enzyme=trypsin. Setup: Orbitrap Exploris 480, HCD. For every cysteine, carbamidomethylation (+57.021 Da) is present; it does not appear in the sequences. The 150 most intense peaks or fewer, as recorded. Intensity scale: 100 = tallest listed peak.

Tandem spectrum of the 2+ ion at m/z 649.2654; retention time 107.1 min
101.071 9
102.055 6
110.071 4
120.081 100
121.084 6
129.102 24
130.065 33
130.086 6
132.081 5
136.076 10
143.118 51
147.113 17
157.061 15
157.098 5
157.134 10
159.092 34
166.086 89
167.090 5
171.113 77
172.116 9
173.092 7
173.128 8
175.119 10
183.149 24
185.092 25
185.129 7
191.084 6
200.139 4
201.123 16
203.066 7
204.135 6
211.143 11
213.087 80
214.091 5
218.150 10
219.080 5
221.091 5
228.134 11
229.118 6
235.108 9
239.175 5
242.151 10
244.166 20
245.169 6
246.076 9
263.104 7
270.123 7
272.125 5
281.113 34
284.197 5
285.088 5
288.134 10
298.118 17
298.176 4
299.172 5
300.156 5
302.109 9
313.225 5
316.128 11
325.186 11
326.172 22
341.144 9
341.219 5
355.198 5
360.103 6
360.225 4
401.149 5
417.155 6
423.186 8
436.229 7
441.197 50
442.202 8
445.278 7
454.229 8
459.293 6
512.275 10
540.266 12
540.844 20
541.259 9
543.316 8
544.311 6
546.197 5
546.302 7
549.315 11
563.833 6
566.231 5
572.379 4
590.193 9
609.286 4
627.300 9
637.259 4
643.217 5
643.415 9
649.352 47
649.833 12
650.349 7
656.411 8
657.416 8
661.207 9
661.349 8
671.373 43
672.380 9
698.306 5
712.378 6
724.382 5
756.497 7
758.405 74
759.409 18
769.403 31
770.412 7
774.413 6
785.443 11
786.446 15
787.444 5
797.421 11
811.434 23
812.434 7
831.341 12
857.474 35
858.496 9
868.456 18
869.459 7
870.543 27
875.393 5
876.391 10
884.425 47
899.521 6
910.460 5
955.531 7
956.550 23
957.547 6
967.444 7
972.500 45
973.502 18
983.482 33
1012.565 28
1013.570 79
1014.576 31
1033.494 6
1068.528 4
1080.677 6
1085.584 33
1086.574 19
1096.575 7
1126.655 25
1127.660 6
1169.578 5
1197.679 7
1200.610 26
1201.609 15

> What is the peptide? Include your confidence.
AVATEDEDWDF
Assignment confidence: confident, 98%

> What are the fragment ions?
immonium E: 102.055
immonium F: 120.081
immonium F isotope: 121.084
a2: 143.118
immonium W: 159.092
y1: 166.086
y1 isotope: 167.090
b2: 171.113
b2 isotope: 172.116
b3: 242.151
y2-H2O: 263.104
y2: 281.113
b4-H2O: 325.186
int DED: 360.103
b5-H2O: 454.229
b7-H2O: 698.306
b8: 831.341
Likely also present: MSPINLAIVGVGK [z=2] - y1 147.113, y2 204.135, b2 219.080, y4 360.225, y5 459.293, y6 572.379, y7 643.415, y8 756.497, y9 870.543, y11 1080.677